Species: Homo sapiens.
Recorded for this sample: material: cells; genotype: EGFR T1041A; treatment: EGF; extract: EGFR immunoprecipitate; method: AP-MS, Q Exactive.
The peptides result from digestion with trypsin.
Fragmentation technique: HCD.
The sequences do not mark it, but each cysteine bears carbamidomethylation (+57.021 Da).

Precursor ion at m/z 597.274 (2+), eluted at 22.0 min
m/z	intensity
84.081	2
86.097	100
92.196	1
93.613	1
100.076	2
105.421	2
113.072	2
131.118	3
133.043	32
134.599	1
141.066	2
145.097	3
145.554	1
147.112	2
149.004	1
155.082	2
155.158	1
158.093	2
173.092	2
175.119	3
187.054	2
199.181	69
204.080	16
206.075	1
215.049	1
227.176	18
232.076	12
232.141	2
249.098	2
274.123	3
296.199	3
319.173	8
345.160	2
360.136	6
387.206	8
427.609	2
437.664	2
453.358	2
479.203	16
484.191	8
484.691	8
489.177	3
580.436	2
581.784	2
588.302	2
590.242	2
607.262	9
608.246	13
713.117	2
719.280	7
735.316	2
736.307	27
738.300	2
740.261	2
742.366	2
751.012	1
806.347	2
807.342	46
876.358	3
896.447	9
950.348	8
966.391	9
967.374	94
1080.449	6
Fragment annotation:
* 86.097 = L/I immonium
* 967.374 = y_8
* 199.181 = a_2
* 807.342 = y_7
* 133.043 = C(cam) immonium
* 736.307 = y_6
* 227.176 = b_2
* 204.080 = CA-CO internal
* 479.203 = y_4
* 608.246 = y_5
* 232.076 = CA internal
* 319.173 = y_3
* 484.691 = y_8++ M+1
* 950.348 = y_8-NH3
* 387.206 = b_3
* 484.191 = y_8++
* 719.280 = y_6-NH3
* 1080.449 = y_9
* 360.136 = CAQ internal
* 274.123 = IC internal
* 489.177 = CAQQ(deam) internal
* 175.119 = y_1
* 158.093 = y_1-NH3
* 232.141 = y_2
* 345.160 = ICA internal
First choice: IICAQQ(deam)CSGR
Confidence: fair, 80%
Competing matches: IICAQ(deam)QCSGR (speculative, 15%)
Localization is not certain.
Source protein: Epidermal growth factor receptor (EGFR, P00533) | Protein positions: 213-222 | Species: Homo sapiens